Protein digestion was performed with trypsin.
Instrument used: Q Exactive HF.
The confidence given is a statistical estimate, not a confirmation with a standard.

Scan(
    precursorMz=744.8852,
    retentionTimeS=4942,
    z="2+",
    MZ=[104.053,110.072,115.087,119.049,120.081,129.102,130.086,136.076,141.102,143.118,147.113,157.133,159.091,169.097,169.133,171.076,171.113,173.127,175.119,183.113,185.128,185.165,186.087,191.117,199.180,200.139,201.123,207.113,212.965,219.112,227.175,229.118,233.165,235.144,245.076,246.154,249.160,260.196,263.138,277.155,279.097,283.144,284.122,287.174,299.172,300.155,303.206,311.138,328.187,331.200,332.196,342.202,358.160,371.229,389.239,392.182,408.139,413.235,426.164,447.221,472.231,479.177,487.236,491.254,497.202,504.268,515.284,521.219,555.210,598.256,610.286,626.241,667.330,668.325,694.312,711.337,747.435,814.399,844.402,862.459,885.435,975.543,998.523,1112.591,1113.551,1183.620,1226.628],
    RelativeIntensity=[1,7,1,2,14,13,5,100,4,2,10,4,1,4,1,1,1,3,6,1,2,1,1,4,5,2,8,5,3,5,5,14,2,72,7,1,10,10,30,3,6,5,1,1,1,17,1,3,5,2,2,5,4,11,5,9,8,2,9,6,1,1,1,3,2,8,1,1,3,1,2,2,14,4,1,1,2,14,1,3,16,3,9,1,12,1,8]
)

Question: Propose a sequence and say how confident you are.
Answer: VYIDLAFYDELK
Confidence: confident
Also possible: none in contention

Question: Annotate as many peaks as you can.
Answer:
imm. F	120.08
y1-H2O	129.10
y1-NH3	130.09
imm. Y	136.08
y1	147.11
internal LA-CO	157.13
internal LA	185.13
internal AF-CO	191.12
internal ID-CO	201.12
internal AF	219.11
internal ID	229.12
a2	235.14
internal DE	245.08
internal YI-CO	249.16
y2	260.20
b2	263.14
internal YI	277.16
internal YD	279.10
internal FY-CO	283.14
internal DLA	300.16
internal FY	311.14
internal LAF	332.20
internal IDL	342.20
internal DEL	358.16
y3-H2O	371.23
y3	389.24
internal YID	392.18
internal YDE	408.14
internal FYD	426.16
internal DLAF	447.22
y4-NH3	487.24
b4	491.25
internal AFYD	497.20
y4	504.27
internal FYDE	555.21
y5	667.33
y6	814.40
y7	885.44
y8	998.52
y9	1113.55
y10	1226.63

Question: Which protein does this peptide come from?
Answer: Metalloprotease (SAMN04488557_3718, A0A1I7NV51, Hyphomicrobium facile), residues 166 to 177.

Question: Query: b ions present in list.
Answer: b2 and b4.

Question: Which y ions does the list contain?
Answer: y1, y2, y3, y4, y5, y6, y7, y8, y9 and y10.